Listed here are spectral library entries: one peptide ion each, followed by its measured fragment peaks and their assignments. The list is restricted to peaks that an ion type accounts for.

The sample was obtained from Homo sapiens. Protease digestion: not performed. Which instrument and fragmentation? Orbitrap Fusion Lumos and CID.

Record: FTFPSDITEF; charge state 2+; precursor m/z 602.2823
277.119 109 y2-H2O
295.129 38 y2
378.182 120 b3-H2O
396.175 462 y3
509.261 60 y4
580.279 56 b5
695.302 111 b6
711.319 34 y6
790.377 48 b7-H2O
808.385 999 b7
909.439 143 b8
1020.475 45 b9-H2O
1038.481 671 b9
Reliability: very strong, 99%

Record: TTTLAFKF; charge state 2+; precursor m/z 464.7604
166.087 360 y1
175.108 97 a2
203.103 254 b2
286.140 131 b3-H2O
294.182 214 y2
354.708 463 y6-H2O++
382.220 94 b7++
399.224 177 b4-H2O
441.250 292 y3
488.272 139 b5
512.287 511 y4
617.331 172 b6-H2O
625.373 282 y5
635.341 287 b6
726.421 999 y6
763.437 638 b7
Reliability: very strong, 99%

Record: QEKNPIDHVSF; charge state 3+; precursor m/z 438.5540
166.086 339 y1
235.107 76 y2-H2O
253.118 418 y2
290.639 116 b5-NH3++
299.153 34 b5++
347.181 158 b6-NH3++
352.162 78 internal DHV
355.696 84 b6++
368.194 61 b3-H2O
407.707 253 y7++
472.732 241 b8-H2O++
482.237 72 b4-H2O
483.220 101 b4-NH3
522.266 835 b9-H2O++
531.273 93 b9++
565.783 767 b10-H2O++
574.788 270 b10++
580.271 89 b5-NH3
586.264 60 y5-H2O
604.272 999 y5
Reliability: very strong, 99%

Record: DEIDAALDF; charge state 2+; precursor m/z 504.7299
166.087 151 y1
263.103 50 y2-H2O
281.113 383 y2
376.187 54 y3-H2O
394.198 635 y3
465.235 215 y4
473.191 26 b4
536.274 52 y5
544.226 290 b5
615.263 999 b6
651.300 56 y6
728.348 590 b7
843.375 599 b8
Reliability: very strong, 99%

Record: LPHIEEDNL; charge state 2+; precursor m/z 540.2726
361.172 56 y3
426.198 73 y7-H2O++
465.715 57 b8-H2O++
466.209 636 b8-NH3++
474.724 454 b8++
475.217 471 y8-NH3++
477.245 70 internal PHIE
490.213 73 y4
590.330 209 b5
606.290 66 internal PHIEE
619.256 56 y5
719.371 261 b6
721.313 58 internal PHIEED
834.401 259 b7
931.416 165 b8-NH3
948.436 500 b8
949.426 999 y8-NH3
Reliability: very strong, 99%

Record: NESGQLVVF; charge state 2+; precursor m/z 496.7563
166.086 308 y1
265.154 522 y2
364.222 100 y3
477.308 134 y4
516.207 127 b5
629.288 127 b6
710.346 23 b7-H2O
711.332 156 b7-NH3
728.358 821 b7
809.416 25 b8-H2O
810.404 102 b8-NH3
827.426 999 b8
860.450 61 y8-H2O
Reliability: very strong, 99%